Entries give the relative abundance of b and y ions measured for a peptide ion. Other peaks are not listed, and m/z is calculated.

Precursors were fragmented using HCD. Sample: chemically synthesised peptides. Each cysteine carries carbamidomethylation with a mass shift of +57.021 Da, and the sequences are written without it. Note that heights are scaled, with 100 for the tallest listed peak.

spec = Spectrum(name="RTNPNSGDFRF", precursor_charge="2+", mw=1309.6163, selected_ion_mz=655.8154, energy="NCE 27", Mz=[322.187, 469.256, 573.276, 842.375], relInt=[5, 100, 11, 100], ion=["y2", "y3", "b10++", "b8"])

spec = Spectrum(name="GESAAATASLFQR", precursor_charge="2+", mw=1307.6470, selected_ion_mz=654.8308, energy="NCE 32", Mz=[175.119, 187.071, 274.103, 303.178, 345.140, 416.178, 450.246, 487.215, 563.330, 650.362, 721.399, 822.447, 893.484, 964.521, 1035.558, 1122.590], relInt=[10, 25, 16, 6, 8, 8, 16, 4, 12, 43, 52, 93, 100, 71, 15, 15], ion=["y1", "b2", "b3", "y2", "b4", "b5", "y3", "b6", "y4", "y5", "y6", "y7", "y8", "y9", "y10", "y11"])

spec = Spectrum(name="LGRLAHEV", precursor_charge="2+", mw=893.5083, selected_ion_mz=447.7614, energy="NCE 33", Mz=[118.086, 171.113, 247.129, 324.701, 327.214, 384.188, 389.222, 391.219, 440.298, 455.225, 511.335, 568.309, 648.394, 777.437, 781.432], relInt=[7, 1, 2, 100, 11, 8, 48, 2, 6, 2, 43, 1, 75, 6, 8], ion=["y1", "b2", "y2", "b6++", "b3", "y3", "b7++", "y7++", "b4", "y4", "b5", "y5", "b6", "b7", "y7"])

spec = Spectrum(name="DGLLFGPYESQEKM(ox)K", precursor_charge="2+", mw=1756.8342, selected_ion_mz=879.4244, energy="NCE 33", Mz=[147.113, 173.056, 286.140, 294.148, 399.224, 422.243, 551.286, 578.271, 603.314, 606.782, 679.344, 680.316, 736.858, 766.376, 821.911, 895.419, 1058.482, 1155.535, 1212.557, 1359.625], relInt=[6, 2, 100, 10, 27, 8, 6, 14, 2, 24, 3, 19, 8, 19, 3, 13, 3, 32, 57, 28], ion=["y1", "b2", "b3", "y2", "b4", "y3", "y4", "y9++", "b6", "y10++", "y5", "y11++", "y12++", "y6", "y14++", "y7", "y8", "y9", "y10", "y11"])

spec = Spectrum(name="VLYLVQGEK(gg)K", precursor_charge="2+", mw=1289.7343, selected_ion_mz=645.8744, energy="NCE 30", Mz=[147.113, 213.160, 376.223, 389.251, 489.307, 518.293, 539.798, 575.315, 703.373, 802.442, 915.526, 1078.589, 1191.673], relInt=[24, 66, 72, 29, 23, 8, 23, 59, 47, 100, 63, 77, 11], ion=["y1", "b2", "b3", "y2", "b4", "y3", "y8++", "y4", "y5", "y6", "y7", "y8", "y9"])

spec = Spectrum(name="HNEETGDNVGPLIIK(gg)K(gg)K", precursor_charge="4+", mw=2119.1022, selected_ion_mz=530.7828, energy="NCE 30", Mz=[147.113, 252.109, 255.601, 306.125, 316.198, 356.569, 372.740, 381.152, 389.251, 392.149, 429.282, 449.170, 485.824, 498.704, 510.194, 527.215, 534.350, 562.861, 611.242, 612.395, 631.389, 668.263, 669.417, 726.930, 744.473, 755.441, 783.290, 857.557, 897.333, 970.641, 1053.423, 1067.693, 1124.715], relInt=[9, 18, 1, 4, 2, 3, 5, 20, 19, 1, 5, 4, 5, 9, 45, 2, 58, 100, 15, 20, 38, 16, 9, 3, 62, 5, 32, 34, 48, 8, 2, 9, 12], ion=["y1", "b2", "b4++", "b5++", "y3++", "y7+++", "y4++", "b3", "y2", "b7++", "y5++", "b8++", "y6++", "b9++", "b4", "b10++", "y7++", "y8++", "b5", "y9++", "y3", "b6", "y10++", "y11++", "y4", "y12++", "b7", "y5", "b8", "y6", "b10", "y7", "y8"])

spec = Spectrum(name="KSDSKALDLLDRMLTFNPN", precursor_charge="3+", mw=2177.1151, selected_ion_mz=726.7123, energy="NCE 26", Mz=[133.061, 230.114, 331.161, 344.156, 479.764, 546.288, 592.273, 671.870, 730.409, 737.390, 793.932, 844.456, 845.436, 917.990, 975.012], relInt=[3, 76, 2, 7, 1, 1, 1, 2, 1, 3, 15, 13, 3, 21, 100], ion=["y1", "y2", "b3", "y3", "b9++", "b5", "y5", "b12++", "b7", "b13++", "b14++", "b15++", "b8", "b16++", "b17++"])